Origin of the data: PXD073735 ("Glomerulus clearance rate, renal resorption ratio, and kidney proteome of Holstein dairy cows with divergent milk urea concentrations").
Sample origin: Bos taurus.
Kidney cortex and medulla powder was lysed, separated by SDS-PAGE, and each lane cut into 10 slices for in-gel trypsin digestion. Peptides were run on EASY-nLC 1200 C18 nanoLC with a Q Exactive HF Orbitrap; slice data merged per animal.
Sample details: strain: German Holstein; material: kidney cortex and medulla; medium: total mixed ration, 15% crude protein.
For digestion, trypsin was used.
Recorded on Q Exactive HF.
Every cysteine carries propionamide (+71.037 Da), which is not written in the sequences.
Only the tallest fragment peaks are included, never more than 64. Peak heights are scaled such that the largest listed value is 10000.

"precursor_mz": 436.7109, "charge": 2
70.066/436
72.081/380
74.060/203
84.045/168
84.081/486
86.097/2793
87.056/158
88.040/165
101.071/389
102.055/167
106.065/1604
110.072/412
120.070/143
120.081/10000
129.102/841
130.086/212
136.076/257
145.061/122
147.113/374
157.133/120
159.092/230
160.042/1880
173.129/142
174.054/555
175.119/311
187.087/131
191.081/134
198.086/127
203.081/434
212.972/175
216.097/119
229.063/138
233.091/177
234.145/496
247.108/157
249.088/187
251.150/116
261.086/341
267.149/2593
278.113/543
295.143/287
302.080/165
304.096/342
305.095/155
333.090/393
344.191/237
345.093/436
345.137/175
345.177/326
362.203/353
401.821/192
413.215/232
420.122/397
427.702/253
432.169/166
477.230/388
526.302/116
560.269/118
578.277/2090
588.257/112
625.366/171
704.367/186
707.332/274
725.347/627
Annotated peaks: imm. T = 74.060 | imm. Q-NH3 = 84.045 | imm. K-NH3 = 84.081 | imm. D = 88.040 | imm. Q = 101.071 | imm. F = 120.081 | y1-H2O = 129.102 | y1-NH3 = 130.086 | y1 = 147.113 | int. QS-H2O = 198.086 | int. QS = 216.097 | y2 = 234.145 | a2 = 267.149 | b2 = 295.143 | y3-H2O = 344.191 | y3-NH3 = 345.177 | y3 = 362.203 | precursor-H2O^2+ = 427.702 | int. TDQS = 432.169 | y4 = 477.230 | y5-H2O = 560.269 | y5 = 578.277 | y6-H2O = 707.332 | y6 = 725.347
What it could be: {"FFTDQSK": 0.99}
Modifications: none
Elemental formula: C40H57N9O13
Calculated mass: 871.4076 Da
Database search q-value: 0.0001
Source protein: Heat shock protein 75 kDa, mitochondrial (TRAP1, Q2TBI4)
Position in protein: 424-430
Organism: Bos taurus
Neutral mass: 871.407 Da
Order not fixed by the main ion series: none